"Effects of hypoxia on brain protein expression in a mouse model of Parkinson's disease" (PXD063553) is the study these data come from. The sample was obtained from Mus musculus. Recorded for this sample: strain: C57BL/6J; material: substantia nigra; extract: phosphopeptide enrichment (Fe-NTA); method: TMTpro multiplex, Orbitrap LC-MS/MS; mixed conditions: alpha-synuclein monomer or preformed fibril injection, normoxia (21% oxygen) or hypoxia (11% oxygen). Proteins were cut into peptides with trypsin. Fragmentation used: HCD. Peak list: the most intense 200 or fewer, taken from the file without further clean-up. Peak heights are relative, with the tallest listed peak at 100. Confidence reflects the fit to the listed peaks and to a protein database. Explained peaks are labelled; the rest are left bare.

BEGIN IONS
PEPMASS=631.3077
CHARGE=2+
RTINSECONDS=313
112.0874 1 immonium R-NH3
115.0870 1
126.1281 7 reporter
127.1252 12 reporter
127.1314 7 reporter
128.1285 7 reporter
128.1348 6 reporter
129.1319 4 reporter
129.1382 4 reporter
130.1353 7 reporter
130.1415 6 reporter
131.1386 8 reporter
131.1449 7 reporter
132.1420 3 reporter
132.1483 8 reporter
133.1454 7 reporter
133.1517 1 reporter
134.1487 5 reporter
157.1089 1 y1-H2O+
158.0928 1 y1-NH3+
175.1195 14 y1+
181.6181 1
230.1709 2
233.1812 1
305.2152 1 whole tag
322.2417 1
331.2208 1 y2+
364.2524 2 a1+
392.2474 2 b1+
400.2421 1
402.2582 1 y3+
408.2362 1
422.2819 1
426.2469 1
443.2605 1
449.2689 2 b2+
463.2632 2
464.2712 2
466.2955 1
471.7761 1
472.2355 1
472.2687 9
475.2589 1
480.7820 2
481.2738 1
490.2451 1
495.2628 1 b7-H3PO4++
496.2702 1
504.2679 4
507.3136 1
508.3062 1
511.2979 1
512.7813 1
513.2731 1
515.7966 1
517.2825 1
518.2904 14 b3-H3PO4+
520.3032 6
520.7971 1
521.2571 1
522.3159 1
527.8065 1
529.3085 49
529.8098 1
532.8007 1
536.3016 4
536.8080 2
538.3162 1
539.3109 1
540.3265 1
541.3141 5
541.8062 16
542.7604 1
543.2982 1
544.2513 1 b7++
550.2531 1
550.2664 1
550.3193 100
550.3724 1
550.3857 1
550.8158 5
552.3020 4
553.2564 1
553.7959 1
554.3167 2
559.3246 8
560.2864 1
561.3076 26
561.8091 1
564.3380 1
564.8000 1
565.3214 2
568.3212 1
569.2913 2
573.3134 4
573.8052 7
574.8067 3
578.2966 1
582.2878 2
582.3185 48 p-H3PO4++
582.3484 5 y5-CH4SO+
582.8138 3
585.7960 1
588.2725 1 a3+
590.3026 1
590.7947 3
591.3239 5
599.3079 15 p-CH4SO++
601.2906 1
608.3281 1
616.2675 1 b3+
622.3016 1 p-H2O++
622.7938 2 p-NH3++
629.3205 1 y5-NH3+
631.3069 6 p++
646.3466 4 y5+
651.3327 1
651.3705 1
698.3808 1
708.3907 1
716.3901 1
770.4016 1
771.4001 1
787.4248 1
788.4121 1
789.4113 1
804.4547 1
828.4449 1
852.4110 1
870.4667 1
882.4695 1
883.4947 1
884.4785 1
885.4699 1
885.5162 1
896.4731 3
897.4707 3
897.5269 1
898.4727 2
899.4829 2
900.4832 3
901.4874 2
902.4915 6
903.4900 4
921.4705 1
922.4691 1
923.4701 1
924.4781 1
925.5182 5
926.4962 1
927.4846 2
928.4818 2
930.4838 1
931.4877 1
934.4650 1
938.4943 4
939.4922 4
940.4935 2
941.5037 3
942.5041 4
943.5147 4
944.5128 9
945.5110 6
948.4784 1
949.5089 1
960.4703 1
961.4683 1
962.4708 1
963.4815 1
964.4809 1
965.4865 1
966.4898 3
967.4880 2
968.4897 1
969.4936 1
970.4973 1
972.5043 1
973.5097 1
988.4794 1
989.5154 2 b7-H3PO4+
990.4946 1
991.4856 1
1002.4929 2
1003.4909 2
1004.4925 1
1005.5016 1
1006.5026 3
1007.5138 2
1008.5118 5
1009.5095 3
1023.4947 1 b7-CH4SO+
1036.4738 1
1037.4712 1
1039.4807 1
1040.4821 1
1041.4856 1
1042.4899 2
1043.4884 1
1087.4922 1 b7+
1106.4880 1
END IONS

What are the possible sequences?
1) (+304.21)-SGS(+79.97)PM(+15.99)ARR (99%)